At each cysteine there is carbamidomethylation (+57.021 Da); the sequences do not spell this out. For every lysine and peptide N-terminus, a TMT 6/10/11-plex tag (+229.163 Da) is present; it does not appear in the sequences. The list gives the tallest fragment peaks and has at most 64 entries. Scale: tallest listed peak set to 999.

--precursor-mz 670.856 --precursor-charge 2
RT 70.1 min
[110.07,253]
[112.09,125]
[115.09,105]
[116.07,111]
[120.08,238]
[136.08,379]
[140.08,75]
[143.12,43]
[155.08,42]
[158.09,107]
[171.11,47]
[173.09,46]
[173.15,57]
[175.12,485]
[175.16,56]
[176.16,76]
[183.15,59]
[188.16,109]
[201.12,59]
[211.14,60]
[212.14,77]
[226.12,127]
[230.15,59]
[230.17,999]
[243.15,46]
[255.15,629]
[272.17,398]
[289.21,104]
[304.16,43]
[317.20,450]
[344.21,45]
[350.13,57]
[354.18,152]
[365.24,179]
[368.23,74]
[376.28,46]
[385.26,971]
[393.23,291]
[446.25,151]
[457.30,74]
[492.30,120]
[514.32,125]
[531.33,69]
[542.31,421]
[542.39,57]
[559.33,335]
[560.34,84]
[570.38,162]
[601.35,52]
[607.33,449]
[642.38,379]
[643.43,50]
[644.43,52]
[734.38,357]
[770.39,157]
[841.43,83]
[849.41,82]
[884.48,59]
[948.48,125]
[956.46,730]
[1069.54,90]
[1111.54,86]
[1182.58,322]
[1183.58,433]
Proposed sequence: YVDYADLPR
Estimated probability: 99%
Elemental formula: C59[13C]4H94N13[15N]O18
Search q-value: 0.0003
Protein match: Probable glycosyltransferase (Synpcc7942_2028, Q31LL1)
Protein positions: 242-250
Species: Synechococcus elongatus
Measured neutral mass: 1339.697 Da
Order not fixed by the main ion series: none
Labelled peaks:
[110.07,253] (unassigned)
[112.09,125] (imm R-NH3)
[115.09,105] (unassigned)
[116.07,111] (unassigned)
[120.08,238] (unassigned)
[136.08,379] (imm Y)
[140.08,75] (unassigned)
[143.12,43] (unassigned)
[155.08,42] (unassigned)
[158.09,107] (y1-NH3)
[171.11,47] (unassigned)
[173.09,46] (unassigned)
[173.15,57] (unassigned)
[175.12,485] (y1)
[175.16,56] (unassigned)
[176.16,76] (unassigned)
[183.15,59] (int. LP-CO)
[188.16,109] (unassigned)
[201.12,59] (unassigned)
[211.14,60] (int. LP)
[212.14,77] (unassigned)
[226.12,127] (unassigned)
[230.15,59] (unassigned)
[230.17,999] (intact tag)
[243.15,46] (unassigned)
[255.15,629] (y2-NH3)
[272.17,398] (y2)
[289.21,104] (unassigned)
[304.16,43] (unassigned)
[317.20,450] (unassigned)
[344.21,45] (unassigned)
[350.13,57] (int. DYA)
[354.18,152] (unassigned)
[365.24,179] (a1)
[368.23,74] (y3-NH3)
[376.28,46] (unassigned)
[385.26,971] (y3)
[393.23,291] (b1)
[446.25,151] (unassigned)
[457.30,74] (unassigned)
[492.30,120] (b2)
[514.32,125] (unassigned)
[531.33,69] (unassigned)
[542.31,421] (unassigned)
[542.39,57] (unassigned)
[559.33,335] (unassigned)
[560.34,84] (unassigned)
[570.38,162] (unassigned)
[601.35,52] (unassigned)
[607.33,449] (b3)
[642.38,379] (unassigned)
[643.43,50] (unassigned)
[644.43,52] (unassigned)
[734.38,357] (y6)
[770.39,157] (b4)
[841.43,83] (b5)
[849.41,82] (y7)
[884.48,59] (unassigned)
[948.48,125] (y8)
[956.46,730] (b6)
[1069.54,90] (b7)
[1111.54,86] (unassigned)
[1182.58,322] (unassigned)
[1183.58,433] (unassigned)

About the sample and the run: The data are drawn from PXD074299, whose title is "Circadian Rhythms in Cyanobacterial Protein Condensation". The sample comes from Synechococcus elongatus PCC 7942 = FACHB-805. Recorded for this sample: strain: PCC 7942; time: dawn; extract: insoluble pellet fraction. The digesting enzyme was trypsin. MS instrument: Orbitrap Fusion Lumos | fragmentation: HCD.